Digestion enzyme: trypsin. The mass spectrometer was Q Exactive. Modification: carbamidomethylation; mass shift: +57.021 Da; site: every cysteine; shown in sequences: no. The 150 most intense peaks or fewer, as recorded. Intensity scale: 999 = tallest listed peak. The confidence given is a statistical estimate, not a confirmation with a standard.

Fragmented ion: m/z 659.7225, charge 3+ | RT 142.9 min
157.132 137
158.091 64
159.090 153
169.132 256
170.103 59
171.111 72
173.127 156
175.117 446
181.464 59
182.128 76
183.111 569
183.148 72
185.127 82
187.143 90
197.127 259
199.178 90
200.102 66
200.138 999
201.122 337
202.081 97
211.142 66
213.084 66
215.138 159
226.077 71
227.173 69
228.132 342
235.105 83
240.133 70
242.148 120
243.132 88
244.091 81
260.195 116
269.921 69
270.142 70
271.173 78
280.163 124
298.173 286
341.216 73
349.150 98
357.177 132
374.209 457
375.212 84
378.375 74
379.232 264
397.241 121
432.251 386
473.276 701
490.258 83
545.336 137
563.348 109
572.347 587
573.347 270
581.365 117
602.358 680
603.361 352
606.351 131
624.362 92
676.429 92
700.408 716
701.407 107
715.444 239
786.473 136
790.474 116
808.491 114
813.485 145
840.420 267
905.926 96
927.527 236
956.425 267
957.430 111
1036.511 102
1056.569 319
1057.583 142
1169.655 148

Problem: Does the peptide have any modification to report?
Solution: No, none to report.

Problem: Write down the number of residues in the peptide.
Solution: It contains 18 residues.

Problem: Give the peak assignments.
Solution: y1 = 175.12 | y3 = 374.21 | y4 = 473.28 | y5 = 572.35 | y6 = 700.41 | y7 = 813.49 | y8 = 927.53 | y9 = 1056.57 | y10 = 1169.66 | b2 = 228.13 | b6 = 624.36 | b8 = 808.49 | y1-NH3 = 158.09 | b6-H2O = 606.35 | b8-H2O = 790.47 | a2 = 200.14 | internal LA-CO = 157.13 | internal VP-CO = 169.13 | internal VA = 171.11 | internal VT-CO = 173.13 | internal VT-H2O = 183.11 | internal LA = 185.13 | internal VP = 197.13 | internal AQ = 200.10 | internal VT = 201.12 | internal LE-CO = 215.14 | internal LQ = 242.15 | internal LE = 243.13 | internal EN = 244.09 | internal PVT-H2O = 280.16 | internal PVT = 298.17 | internal LQV = 341.22 | internal VPVT = 397.24 | y3 iso1 = 375.21 | y5 iso1 = 573.35 | y6 iso1 = 701.41

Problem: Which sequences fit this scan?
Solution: QVPVTVLALENLQVVAQR
Confidence: 99%

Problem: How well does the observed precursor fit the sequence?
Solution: The theoretical m/z is 659.7212, which gives an error of +1.9 ppm.

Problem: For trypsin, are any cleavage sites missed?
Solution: Zero missed sites.

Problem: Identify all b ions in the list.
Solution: b2, b6 and b8.

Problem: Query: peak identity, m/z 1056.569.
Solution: mz=1056.569; ion=y9; description=the last 9 residues (ENLQVVAQR), charge 1+